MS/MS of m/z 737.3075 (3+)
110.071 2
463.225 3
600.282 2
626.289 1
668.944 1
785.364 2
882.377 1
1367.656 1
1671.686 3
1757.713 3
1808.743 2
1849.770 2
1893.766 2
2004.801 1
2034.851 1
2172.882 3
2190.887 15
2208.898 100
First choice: (+57.02)-SEQHGSSSGSSSSYGQHGSGSR (unlikely) / SEQH(+57.02)GSSSGSSSSYGQHGSGSR (unlikely) / SE(+57.02)QHGSSSGSSSSYGQHGSGSR (unlikely)
The fragments leave the site open.
Peak labels for the leading candidate:
110.071,Imm-H
463.225,y5
600.282,y6
785.364,y8
1671.686,y18
1808.743,y19

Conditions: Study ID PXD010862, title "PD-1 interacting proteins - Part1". The sample was obtained from Mus musculus. Sample details: material: CD4+ effector T cells; extract: Strep-Tactin affinity purification of PD-1 complexes. enzyme=trypsin. Note that the instrument was Orbitrap Fusion Lumos. These are deconvoluted peaks, so an ion of higher charge, the precursor included, can appear at its 1+ m/z.